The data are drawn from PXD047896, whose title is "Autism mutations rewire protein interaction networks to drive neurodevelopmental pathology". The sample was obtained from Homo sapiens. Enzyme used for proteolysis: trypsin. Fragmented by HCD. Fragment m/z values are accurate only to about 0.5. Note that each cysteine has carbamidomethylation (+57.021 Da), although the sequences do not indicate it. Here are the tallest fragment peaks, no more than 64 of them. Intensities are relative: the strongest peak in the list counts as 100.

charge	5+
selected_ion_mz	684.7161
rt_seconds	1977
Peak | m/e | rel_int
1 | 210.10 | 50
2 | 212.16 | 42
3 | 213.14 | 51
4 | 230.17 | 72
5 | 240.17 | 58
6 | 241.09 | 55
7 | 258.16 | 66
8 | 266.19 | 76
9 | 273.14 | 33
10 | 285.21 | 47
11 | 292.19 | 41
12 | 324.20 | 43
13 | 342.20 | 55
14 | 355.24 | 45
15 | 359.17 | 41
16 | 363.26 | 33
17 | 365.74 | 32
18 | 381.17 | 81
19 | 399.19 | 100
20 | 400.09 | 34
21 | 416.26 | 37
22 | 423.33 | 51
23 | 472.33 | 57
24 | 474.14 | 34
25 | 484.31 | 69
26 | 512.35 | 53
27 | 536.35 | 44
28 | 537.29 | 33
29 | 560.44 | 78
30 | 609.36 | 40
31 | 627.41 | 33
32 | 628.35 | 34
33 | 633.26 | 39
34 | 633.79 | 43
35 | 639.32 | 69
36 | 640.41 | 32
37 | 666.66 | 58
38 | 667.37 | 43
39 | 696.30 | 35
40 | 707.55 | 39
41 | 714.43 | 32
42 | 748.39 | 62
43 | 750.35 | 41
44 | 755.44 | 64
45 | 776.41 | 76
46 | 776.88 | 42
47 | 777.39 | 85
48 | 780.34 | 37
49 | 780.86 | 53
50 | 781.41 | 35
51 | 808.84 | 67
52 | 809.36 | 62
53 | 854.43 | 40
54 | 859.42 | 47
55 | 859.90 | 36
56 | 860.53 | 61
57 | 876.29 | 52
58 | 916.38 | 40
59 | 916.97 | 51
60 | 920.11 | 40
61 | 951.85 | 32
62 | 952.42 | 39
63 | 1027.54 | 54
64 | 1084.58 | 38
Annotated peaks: y(6) 714.43 | y(15) 2+ 859.42 | y(16) 2+ +N 916.38 | y(17) 2+ +A 952.42 | b(2) +QE 258.16 | b(3) +T 359.17 | b(4) +G 416.26 | a(2) 230.17
Call: QETGIAGHPTYQFSANTGPAHYM(+15.99)TEGHLTMR
Conf.: 0.80
Could also be: QETGIAGHPTYQFSANTGPAHYMTEGHLTM(+15.99)R (prob. 0.15)
Too few site-determining ions to place the modification firmly.
Measured neutral mass: 3418.544 Da